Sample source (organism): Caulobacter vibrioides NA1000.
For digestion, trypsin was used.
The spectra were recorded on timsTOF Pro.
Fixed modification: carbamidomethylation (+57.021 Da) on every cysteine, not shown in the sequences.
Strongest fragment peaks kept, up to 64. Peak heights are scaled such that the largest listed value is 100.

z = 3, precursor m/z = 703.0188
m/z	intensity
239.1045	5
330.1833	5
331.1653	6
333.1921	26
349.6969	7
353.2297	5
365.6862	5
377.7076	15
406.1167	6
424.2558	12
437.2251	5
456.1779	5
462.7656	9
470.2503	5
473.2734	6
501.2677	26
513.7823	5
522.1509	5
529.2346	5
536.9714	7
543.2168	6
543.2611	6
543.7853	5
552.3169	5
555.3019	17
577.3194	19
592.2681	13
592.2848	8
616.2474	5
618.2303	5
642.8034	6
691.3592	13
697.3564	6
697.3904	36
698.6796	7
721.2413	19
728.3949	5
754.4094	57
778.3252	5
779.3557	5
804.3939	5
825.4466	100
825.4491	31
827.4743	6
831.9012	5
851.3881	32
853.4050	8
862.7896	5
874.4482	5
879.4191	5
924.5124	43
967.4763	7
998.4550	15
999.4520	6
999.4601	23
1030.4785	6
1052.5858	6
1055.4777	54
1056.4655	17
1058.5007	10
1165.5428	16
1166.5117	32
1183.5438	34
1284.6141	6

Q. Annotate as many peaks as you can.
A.
- y2 +WK, 333.1921
- y4 +ML, 577.3194
- y5 +N, 691.3592
- y6 +C, 851.3881
- y7 +F, 998.4550
- y8 +G, 1055.4777
- y9 +Q, 1183.5438
- y9++, 592.2681
- b3 +KSD, 331.1653
- b5 +GL, 501.2677
- b7 +PV, 697.3904
- b8 +G, 754.4094
- b8++, 377.7076
- b9 +A, 825.4466
- b10 +V, 924.5124
- b10++, 462.7656
- b11 +Q, 1052.5858
- b12++ +G, 555.3019
- y9-NH3, 1166.5117
- b17-NH3++, 879.4191
- a5, 473.2734
- precursor-NH3+++, 697.3564
- internal PVGAV, 424.2558
- internal PVGAVQ, 552.3169
- y7 isotope, 999.4520

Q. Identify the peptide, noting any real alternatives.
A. KSDGLPVGAVQGFCNMLWK (confidence 99%)

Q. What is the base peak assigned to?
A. m/z 825.4466 is due to b9, that is, the first 9 residues (KSDGLPVGA), charge 1+.

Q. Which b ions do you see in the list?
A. b3, b5, b7, b8, b9, b10, b11 and b12.